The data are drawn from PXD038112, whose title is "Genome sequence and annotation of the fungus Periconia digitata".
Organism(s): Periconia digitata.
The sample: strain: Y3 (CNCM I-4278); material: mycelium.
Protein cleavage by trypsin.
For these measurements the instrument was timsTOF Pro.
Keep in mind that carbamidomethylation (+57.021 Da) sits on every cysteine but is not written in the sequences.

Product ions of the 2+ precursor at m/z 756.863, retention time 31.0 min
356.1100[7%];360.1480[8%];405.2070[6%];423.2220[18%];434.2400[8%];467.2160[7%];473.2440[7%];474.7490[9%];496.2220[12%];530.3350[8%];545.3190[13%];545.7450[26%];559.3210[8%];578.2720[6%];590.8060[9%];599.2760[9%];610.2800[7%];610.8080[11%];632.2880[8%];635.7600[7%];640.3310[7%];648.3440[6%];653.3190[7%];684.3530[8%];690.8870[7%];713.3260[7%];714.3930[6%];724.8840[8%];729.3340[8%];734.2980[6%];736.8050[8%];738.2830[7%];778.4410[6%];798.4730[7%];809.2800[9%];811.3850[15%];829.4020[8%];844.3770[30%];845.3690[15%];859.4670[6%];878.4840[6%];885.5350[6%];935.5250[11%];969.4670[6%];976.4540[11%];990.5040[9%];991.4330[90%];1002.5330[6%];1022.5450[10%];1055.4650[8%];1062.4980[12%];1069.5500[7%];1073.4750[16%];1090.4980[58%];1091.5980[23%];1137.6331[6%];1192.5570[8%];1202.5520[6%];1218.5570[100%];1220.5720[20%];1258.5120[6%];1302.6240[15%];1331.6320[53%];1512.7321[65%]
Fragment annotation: y3 at 423.2220 | b8^2 at 496.2220 | b6 at 729.3340 | b7 at 844.3770 | b8 at 991.4330 | a9 at 1062.4980 | b9-NH3 at 1073.4750 | b9 at 1090.4980 | b10 at 1218.5570 | b11 at 1331.6320
Candidates:
* KVENEEDFVQLY	0.99
Modified residues: none; Elemental formula: C68H101N15O24; Calculated monoisotopic mass: 1511.7144 Da; Bonds covered: 6 of 11; Source protein: Acetyl-CoA carboxylase (PDIGIT_LOCUS14236, A0A9W4UQD9); Residues: 261-272; Species: Periconia digitata; Peptide ends: one end was not made by the enzyme; Order taken from the database: K1-E6